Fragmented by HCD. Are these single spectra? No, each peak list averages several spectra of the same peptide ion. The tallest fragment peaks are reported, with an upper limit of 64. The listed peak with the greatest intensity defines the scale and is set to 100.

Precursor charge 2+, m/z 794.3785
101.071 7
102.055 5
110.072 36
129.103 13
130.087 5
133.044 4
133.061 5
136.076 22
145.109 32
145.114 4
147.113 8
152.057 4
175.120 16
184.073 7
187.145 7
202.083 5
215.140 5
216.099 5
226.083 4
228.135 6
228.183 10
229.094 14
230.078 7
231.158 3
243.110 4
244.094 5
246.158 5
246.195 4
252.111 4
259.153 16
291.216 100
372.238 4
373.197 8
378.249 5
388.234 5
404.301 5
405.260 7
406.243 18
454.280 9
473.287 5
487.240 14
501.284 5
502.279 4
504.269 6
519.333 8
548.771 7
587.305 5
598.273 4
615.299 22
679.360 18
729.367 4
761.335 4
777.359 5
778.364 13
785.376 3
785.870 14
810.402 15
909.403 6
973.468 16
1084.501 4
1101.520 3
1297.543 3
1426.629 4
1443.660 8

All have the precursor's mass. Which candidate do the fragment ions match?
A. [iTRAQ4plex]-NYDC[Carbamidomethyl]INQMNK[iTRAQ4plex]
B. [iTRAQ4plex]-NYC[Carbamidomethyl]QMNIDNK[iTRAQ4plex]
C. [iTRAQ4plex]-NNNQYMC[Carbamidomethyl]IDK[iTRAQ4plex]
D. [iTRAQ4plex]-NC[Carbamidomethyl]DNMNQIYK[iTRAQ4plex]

C

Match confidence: high, 99%
Matched peaks: imm Q 101.07 | imm C(cam) 133.04 | imm Y 136.08 | whole tag 145.11 | internal NN 229.09 | a1 231.16 | internal NQ 243.11 | b1 259.15 | y1 291.22 | b2 373.20 | y2-18 388.23 | y2 406.24 | b3 487.24 | y3 519.33 | a4 587.31 | b4-17 598.27 | b4 615.30 | y4 679.36 | b5-17 761.34 | b5 778.36 | parent-18^2 785.38 | parent-17^2 785.87 | y5 810.40 | b6 909.40 | y6 973.47 | y7-17 1084.50 | y7 1101.52 | b9 1297.54